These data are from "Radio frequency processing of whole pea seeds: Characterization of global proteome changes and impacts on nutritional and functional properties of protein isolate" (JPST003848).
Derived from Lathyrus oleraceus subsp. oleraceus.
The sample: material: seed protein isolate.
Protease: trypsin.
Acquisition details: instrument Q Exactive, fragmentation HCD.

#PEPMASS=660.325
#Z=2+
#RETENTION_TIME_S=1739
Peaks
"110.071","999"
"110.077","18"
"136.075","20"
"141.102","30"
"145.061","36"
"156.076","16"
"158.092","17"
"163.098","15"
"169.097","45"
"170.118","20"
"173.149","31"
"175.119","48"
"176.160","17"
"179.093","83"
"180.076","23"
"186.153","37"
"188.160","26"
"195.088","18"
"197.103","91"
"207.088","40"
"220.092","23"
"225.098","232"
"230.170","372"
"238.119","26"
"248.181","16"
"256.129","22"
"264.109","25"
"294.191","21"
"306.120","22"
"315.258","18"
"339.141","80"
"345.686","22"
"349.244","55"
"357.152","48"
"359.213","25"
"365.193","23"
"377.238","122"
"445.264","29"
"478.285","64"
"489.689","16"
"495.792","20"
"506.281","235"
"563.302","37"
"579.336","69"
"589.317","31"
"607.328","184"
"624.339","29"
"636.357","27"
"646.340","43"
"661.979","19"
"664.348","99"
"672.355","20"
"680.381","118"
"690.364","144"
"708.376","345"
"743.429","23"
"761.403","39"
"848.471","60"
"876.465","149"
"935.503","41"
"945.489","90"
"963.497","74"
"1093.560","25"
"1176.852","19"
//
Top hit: [TMT6plex]-FETTPASHSGG
Assignment confidence: 0.99
Runners-up: none
Molecular formula: C54[13C]4H87N14[15N]O20
Bond coverage: 7 of 10
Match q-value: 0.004
Source protein: Adenylyl cyclase-associated protein (KIW84_074285, A0A9D5A099)
Observed mass: 1318.635 Da
Residues whose order the peaks leave open: P5-A6, S9-G11
Ion assignments:
110.071,imm H
141.102,int(PA-CO)
145.061,int(SG)
169.097,int(PA)
197.103,int(SH-CO)
207.088,int(SH-H2O)
220.092,y3
225.098,int(SH)
230.170,whole tag
238.119,int(PAS-H2O)
256.129,int(PAS)
339.141,y4-H2O
349.244,a1
357.152,y4
377.238,b1
478.285,a2
506.281,b2
579.336,a3
589.317,b3-H2O
607.328,b3
680.381,a4
690.364,b4-H2O
708.376,b4
848.471,a6
876.465,b6
935.503,a7
945.489,b7-H2O
963.497,b7